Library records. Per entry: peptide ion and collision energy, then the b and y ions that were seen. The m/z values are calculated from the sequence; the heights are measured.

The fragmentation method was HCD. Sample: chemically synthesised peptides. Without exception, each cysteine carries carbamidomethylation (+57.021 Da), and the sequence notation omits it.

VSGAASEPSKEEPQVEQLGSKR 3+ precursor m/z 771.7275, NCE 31
175.119 15 y1
187.108 16 b2
244.129 16 b3
303.214 2 y2
315.166 14 b4
344.709 1 y6++
386.203 9 b5
390.246 3 y3
409.230 3 y7++
447.267 26 y4
458.764 4 y8++
473.235 1 b6
560.352 16 y5
571.320 24 y10++
586.775 1 b12++
602.278 7 b7
635.302 1 b13++
635.841 2 y11++
688.410 21 y6
699.331 3 b8
748.865 2 b15++
764.410 7 y13++
807.926 5 y14++
813.386 2 b16++
817.453 37 y7
856.452 100 y15++
916.521 23 y8
920.974 9 y16++
964.490 46 y17++
1000.008 34 y18++
1035.527 6 y19++
1043.500 3 b11
1044.580 6 y9
1064.037 26 y20++
1107.553 23 y21++
1141.632 44 y10
1172.543 13 b12
1270.675 10 y11
1397.654 2 b14
1399.718 8 y12
1711.897 3 y15

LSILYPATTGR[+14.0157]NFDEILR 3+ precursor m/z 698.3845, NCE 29
175.119 2 y1
201.123 7 b2
314.207 11 b3
401.287 1 y3
427.292 4 b4
530.330 6 y4
590.355 1 b5
668.354 1 y11++
703.873 3 y12++
752.399 100 y13++
833.931 58 y14++
890.473 41 y15++
947.015 12 y16++
990.531 12 y17++

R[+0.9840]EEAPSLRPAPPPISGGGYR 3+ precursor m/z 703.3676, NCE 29
287.135 3 b2
403.711 1 y8++
416.178 3 b3
452.238 10 y9++
487.215 2 b4
500.764 21 y10++
509.247 3 y5
596.279 8 y6
662.860 3 y13++
709.363 3 y7
719.402 2 y14++
762.918 5 y15++
806.416 16 y8
811.444 100 y16++
846.963 26 y17++
903.468 12 y9
911.484 31 y18++
967.492 2 b19++
976.005 7 y19++
1000.521 3 y10
1108.575 2 b10
1168.611 2 y12

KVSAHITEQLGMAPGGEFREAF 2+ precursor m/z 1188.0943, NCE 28
386.240 7 b4
522.267 4 y4
523.299 37 b5
636.383 56 b6
669.336 22 y5
737.430 16 b7
855.400 4 y7
866.473 22 b8
994.532 19 b9
995.478 37 y18++
1005.515 8 b19++
1009.474 100 y9
1030.997 6 y19++
1070.036 15 b20++
1074.513 39 y20++
1080.511 42 y10
1105.555 29 b21++
1107.616 41 b10
1124.047 19 y21++
1164.637 11 b11
1211.551 12 y11
1268.573 42 y12
1295.678 16 b12
1366.715 31 b13
1381.657 14 y13
1509.715 4 y14

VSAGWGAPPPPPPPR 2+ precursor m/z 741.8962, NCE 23
427.748 31 y8++
466.277 2 y4
501.246 6 b5
558.267 3 b6
563.330 3 y5
584.817 2 y11++
629.304 33 b7
660.383 5 y6
726.357 3 b8
757.436 9 y7
823.410 3 b9
854.488 100 y8
920.462 3 b10
925.525 6 y9
982.547 18 y10

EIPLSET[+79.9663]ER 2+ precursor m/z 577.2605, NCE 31
175.119 15 y1
243.134 15 b2
304.162 23 y2
456.197 100 y7++
701.250 70 y5
814.334 24 y6
911.387 61 y7

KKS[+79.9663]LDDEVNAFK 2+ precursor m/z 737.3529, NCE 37
147.113 77 y1
257.197 100 b2
294.181 100 y2
365.218 48 y3
448.692 2 b7++
479.261 62 y4
498.226 8 b8++
555.247 13 b9++
578.330 23 y5
590.766 8 b10++
652.307 12 b5
707.372 27 y6
767.333 6 b6
822.399 25 y7
896.376 13 b7
937.426 25 y8
995.445 12 b8
1050.510 33 y9
1109.487 4 b9
1180.525 8 b10
1217.509 4 y10
1345.604 6 y11

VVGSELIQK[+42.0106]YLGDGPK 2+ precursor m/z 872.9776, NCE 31
199.144 30 b2
244.166 7 y2
256.166 11 b3
301.187 52 y3
343.198 5 b4
416.214 12 y4
472.240 8 b5
473.235 56 y5
524.277 4 y9++
580.819 4 y10++
585.324 20 b6
586.320 40 y6
637.361 1 y11++
698.408 7 b7
749.383 65 y7
826.467 3 b8
919.488 63 y8
996.572 3 b9
1047.547 100 y9
1160.631 80 y10
1273.715 37 y11
1402.758 13 y12
1489.790 5 y13
1546.811 34 y14

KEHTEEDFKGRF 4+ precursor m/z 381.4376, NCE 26
198.106 1 b3++
254.156 7 y4++
313.151 1 b5++
327.690 100 y5++
376.849 4 y9+++
379.209 24 y3
395.204 3 b3
435.185 28 b7++
449.725 3 y7++
465.549 3 y11+++
507.304 5 y4
514.246 3 y8++
564.770 2 y9++

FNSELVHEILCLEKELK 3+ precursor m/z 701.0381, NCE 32
147.113 14 y1
260.197 23 y2
262.119 52 b2
349.151 8 b3
389.239 8 y3
460.250 5 y7++
478.193 1 b4
478.727 4 b8++
516.792 5 y8++
517.334 14 y4
591.277 1 b5
637.855 4 y10++
646.377 15 y5
690.346 2 b6
706.384 48 y11++
755.919 21 y12++
759.461 13 y6
812.461 24 y13++
876.982 15 y14++
919.492 29 y7
920.498 100 y15++
956.447 5 b8
977.519 39 y16++
978.001 44 b16++
1032.576 21 y8
1069.531 4 b9
1145.660 13 y9
1182.615 2 b10
1274.702 13 y10
1411.761 9 y11

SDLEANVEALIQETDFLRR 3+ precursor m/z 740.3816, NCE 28
175.119 4 y1
203.066 8 b2
296.190 2 y4++
316.150 13 b3
445.193 7 b4
516.230 2 b5
532.778 2 y8++
589.320 2 y9++
591.373 8 y4
645.862 2 y10++
681.380 11 y11++
729.341 2 b7
745.902 42 y12++
795.436 27 y13++
807.447 2 y6
852.457 58 y14++
887.976 100 y15++
952.497 64 y16++
1009.039 20 y17++
1066.553 3 y18++

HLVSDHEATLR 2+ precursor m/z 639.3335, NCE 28
175.119 7 y1
251.150 100 b2
288.203 1 y2
350.219 20 b3
389.251 2 y3
437.251 3 b4
460.288 8 y4
464.728 4 y8++
514.262 8 y9++
552.278 12 b5
570.804 28 y10++
589.330 4 y5
689.337 2 b6
726.389 26 y6
818.379 3 b7
841.416 6 y7
928.448 38 y8
1027.517 93 y9
1140.601 17 y10